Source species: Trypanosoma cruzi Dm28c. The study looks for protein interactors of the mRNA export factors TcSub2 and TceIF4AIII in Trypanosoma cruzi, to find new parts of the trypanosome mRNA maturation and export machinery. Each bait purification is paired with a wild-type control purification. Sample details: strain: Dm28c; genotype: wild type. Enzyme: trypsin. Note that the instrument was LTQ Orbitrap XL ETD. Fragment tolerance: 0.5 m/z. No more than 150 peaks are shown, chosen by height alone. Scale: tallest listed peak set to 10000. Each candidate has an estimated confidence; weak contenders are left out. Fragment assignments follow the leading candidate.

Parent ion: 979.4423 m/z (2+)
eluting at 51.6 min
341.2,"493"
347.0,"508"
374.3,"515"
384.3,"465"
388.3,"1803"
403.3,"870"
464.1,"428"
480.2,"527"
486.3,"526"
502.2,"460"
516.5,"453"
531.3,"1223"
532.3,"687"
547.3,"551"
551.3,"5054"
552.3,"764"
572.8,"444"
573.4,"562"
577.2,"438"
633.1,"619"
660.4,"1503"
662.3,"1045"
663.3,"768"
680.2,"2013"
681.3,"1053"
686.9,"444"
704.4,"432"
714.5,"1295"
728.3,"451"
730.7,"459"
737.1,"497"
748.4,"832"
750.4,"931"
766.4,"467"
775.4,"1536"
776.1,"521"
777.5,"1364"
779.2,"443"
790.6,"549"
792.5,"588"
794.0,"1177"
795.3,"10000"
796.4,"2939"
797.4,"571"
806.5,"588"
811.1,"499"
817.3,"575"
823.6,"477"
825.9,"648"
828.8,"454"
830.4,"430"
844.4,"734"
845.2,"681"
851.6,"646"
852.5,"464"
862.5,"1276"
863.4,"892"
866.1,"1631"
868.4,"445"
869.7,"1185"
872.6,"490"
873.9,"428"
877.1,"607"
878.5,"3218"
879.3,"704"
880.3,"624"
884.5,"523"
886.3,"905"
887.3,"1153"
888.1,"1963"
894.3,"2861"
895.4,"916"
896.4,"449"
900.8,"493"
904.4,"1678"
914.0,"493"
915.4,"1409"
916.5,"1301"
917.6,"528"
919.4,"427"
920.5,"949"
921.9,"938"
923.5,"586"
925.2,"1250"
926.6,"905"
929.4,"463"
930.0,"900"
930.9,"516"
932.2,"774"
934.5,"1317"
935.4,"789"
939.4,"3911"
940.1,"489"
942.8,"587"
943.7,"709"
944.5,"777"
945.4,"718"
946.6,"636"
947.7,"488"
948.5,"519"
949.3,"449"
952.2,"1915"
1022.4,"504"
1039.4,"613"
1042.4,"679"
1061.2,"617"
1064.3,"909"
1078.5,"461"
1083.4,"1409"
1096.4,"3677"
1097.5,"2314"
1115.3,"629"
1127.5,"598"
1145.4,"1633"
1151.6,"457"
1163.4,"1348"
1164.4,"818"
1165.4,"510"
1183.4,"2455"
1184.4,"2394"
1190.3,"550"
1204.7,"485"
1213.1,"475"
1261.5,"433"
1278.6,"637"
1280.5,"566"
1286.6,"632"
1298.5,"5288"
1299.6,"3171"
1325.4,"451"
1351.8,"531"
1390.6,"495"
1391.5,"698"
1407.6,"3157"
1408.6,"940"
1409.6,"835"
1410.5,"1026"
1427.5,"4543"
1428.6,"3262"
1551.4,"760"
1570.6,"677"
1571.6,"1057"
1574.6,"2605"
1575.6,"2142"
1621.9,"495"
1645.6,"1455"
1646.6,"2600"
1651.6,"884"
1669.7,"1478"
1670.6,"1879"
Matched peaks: [(384.3, "b4"), (388.3, "y3"), (531.3, "b5"), (551.3, "y4"), (552.3, "y4+i"), (660.4, "b6"), (662.3, "y5-H2O"), (680.2, "y5"), (681.3, "y5+i"), (714.5, "y12^2"), (775.4, "b7"), (795.3, "y6"), (796.4, "y6+i"), (844.4, "b8-H2O"), (878.5, "y15-H2O^2"), (887.3, "y15^2"), (894.3, "y7"), (895.4, "y7+i"), (1064.3, "b10"), (1078.5, "y9-H2O"), (1096.4, "y9"), (1097.5, "y9+i"), (1145.4, "b11-H2O"), (1163.4, "b11"), (1164.4, "b11+i"), (1183.4, "y10"), (1261.5, "b12-NH3"), (1278.6, "b12"), (1280.5, "y11-H2O"), (1298.5, "y11"), (1299.6, "y11+i"), (1407.6, "b13"), (1408.6, "b13+i"), (1410.5, "y12-NH3"), (1427.5, "y12"), (1428.6, "y12+i"), (1570.6, "b14"), (1574.6, "y13"), (1575.6, "y13+i"), (1645.6, "y14"), (1651.6, "b15-H2O"), (1669.7, "b15"), (1670.6, "b15+i")]
Rank 1: AIQAFEDSDSVDEYVNR
Estimated probability: 99%
PTMs: none; Calculated monoisotopic mass: 1956.8701 Da; Mass error: -0.0 ppm; Intensity explained: 52%; Bonds covered: 13 of 16; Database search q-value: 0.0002; Protein: Kinesin-like protein (TCDM_00837, V5DSJ9); Residues: 489-505; Taxon: Trypanosoma cruzi